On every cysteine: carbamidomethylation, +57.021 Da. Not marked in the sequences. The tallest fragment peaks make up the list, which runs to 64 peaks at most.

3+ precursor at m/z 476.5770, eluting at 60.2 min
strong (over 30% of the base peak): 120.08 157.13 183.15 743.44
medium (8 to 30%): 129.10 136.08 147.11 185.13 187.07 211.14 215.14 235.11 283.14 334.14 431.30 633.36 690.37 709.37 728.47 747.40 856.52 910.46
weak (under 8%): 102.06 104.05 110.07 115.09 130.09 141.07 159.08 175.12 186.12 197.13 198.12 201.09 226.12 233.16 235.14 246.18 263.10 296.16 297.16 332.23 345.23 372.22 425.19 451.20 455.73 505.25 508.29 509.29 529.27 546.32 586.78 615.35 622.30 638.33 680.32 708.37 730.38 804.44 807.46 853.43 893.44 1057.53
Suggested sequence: AIADFYNSDVGKK
Conf.: 0.99
Other possibilities: none in contention
Chemical formula: C64H98N16O21 | Monoisotopic mass: 1426.7092 Da | Precursor error: -0.1 ppm | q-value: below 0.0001 | Measured neutral mass: 1426.709 Da
Interpreted peaks: 120.08: imm F, 129.10: y1-H2O, 130.09: y1-NH3, 136.08: imm Y, 147.11: y1, 157.13: a2, 159.08: internal-AD-CO, 185.13: b2, 186.12: internal-GK, 187.07: internal-AD, 235.11: internal-DF-CO, 263.10: internal-DF, 332.23: y3, 334.14: internal-ADF, 431.30: y4, 455.73: y8++, 529.27: y9++, 546.32: y5, 586.78: y10++, 615.35: y6-H2O, 622.30: y11++, 633.36: y6, 730.38: y7-NH3, 747.40: y7, 893.44: y8-NH3, 910.46: y8, 1057.53: y9

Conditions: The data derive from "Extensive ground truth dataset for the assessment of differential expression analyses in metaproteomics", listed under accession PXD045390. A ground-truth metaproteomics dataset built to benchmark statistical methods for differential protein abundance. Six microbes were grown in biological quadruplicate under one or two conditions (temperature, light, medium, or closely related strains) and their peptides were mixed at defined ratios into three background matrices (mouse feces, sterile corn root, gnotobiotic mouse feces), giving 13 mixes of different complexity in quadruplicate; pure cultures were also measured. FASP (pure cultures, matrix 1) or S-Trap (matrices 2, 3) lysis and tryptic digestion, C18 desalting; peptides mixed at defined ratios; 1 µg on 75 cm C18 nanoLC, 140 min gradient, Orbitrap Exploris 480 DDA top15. Protease for the digest: trypsin. Instrument: Orbitrap Exploris 480 (fragmentation by HCD).